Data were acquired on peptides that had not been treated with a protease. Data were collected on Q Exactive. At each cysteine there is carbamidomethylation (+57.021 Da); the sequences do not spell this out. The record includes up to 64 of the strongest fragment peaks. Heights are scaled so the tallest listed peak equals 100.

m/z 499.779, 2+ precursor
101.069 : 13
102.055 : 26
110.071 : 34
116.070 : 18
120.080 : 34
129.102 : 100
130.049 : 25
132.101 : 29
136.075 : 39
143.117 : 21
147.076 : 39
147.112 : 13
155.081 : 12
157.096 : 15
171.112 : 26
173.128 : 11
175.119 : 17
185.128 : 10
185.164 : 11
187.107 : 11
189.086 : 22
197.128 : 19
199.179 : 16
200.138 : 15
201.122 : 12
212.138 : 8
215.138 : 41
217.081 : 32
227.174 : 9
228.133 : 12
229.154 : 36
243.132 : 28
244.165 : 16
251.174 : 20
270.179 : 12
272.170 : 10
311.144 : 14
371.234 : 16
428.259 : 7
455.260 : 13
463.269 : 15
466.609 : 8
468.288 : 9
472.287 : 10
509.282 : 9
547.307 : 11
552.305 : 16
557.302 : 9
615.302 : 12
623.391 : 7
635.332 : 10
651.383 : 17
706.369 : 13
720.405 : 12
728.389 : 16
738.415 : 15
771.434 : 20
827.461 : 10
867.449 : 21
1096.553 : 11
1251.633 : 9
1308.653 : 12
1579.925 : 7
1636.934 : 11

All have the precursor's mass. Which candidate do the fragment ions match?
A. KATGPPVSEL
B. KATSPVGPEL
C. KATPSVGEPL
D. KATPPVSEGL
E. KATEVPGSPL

Answer: A, KATGPPVSEL.

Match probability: 0.99
Explained peaks:
ion	m/z
y1	132.101
b2	200.138
b5	455.260
b5 2+	228.133
b6	552.305
b7	651.383
b8	738.415
b9	867.449
y2-H2O	243.132
b8-H2O	720.405
immonium E	102.055